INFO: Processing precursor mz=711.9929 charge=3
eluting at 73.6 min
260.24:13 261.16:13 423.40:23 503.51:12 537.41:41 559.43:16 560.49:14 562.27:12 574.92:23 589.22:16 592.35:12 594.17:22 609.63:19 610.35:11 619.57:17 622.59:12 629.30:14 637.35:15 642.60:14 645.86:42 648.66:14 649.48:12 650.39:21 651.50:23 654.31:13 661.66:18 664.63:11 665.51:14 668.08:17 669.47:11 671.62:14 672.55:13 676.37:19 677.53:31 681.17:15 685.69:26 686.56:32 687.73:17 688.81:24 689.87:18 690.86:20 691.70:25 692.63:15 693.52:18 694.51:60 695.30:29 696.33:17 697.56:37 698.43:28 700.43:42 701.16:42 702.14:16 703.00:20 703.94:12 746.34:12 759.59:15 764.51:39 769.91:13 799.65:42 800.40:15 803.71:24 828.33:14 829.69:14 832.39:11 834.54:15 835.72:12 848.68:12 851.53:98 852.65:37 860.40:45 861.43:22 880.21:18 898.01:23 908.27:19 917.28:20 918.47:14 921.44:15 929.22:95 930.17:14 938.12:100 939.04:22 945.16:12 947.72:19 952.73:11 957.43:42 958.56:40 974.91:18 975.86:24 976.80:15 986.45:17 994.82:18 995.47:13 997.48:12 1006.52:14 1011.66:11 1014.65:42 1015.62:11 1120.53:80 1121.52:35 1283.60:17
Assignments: 260.24 [y2], 423.40 [y3], 537.41 [y4], 650.39 [y5], 764.51 [y6], 851.53 [y7], 1014.65 [y8], 880.21 [y14++], 828.33 [b7], 957.43 [b8], 1120.53 [b9], 1283.60 [b10], 642.60 [b10++], 799.65 [b13++], 938.12 [b15++], 834.54 [y7-NH3], 637.35 [a6], 852.65 [y7 isotope], 1015.62 [y8 isotope], 1121.52 [b9 isotope]
Top candidate: IFDDSSYEYYSNLNYLK (prob. 99%)
Modified residues: none
Molecular formula: C99H136N20O33
Calculated monoisotopic mass: 2132.9579 Da
Precursor mass error: -0.5 ppm
Share of listed intensity explained: 31%
Bonds covered: 10 of 16
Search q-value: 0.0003
Observed mass: 2132.957 Da
Order taken from the database: I1-D3, D4-Y7, L16-K17

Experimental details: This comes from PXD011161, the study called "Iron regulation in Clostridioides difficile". The sample material stems from Clostridioides difficile 050-P50-2011. Digestion enzyme: trypsin. Fragmentation was carried out by CID, with LTQ Orbitrap Elite as the instrument. The fragment scans are low resolution (about ±0.5 m/z).